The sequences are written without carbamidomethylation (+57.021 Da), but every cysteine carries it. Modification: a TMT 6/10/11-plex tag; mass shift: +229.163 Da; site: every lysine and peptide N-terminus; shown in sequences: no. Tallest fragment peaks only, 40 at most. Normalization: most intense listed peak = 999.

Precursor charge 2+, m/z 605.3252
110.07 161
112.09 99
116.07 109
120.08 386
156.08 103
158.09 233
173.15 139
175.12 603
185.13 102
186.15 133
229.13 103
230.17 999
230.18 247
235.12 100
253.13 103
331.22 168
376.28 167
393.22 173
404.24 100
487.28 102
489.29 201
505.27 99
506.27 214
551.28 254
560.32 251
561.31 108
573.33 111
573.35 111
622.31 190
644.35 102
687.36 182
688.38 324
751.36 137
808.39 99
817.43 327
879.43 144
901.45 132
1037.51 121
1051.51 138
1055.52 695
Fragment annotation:
112.09,imm. R-NH3
120.08,imm. F
158.09,y1-NH3
175.12,y1
229.13,y2-NH3
230.17,intact tag
331.22,b1
393.22,y3
489.29,b3
560.32,b4
688.38,b5
808.39,y7
817.43,b6
879.43,y8
Match: TASAQEFAR (confidence 99%)
Modified residues: only the fixed ones; Calculated monoisotopic mass: 1208.6352 Da; Matched intensity: 50%; Cleavages seen: 7 of 8; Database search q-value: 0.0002; Source protein: PDZ domain-containing protein GIPC3 (GIPC3, Q8TF64); Residues: 273-281; Observed mass: 1208.636 Da

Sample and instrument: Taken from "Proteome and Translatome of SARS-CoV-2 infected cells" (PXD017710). Sample source (organism): Homo sapiens. Recorded for this sample: run type: fraction series; material: cells; fraction: 3. The peptides result from digestion with trypsin. Acquired on Q Exactive HF with HCD.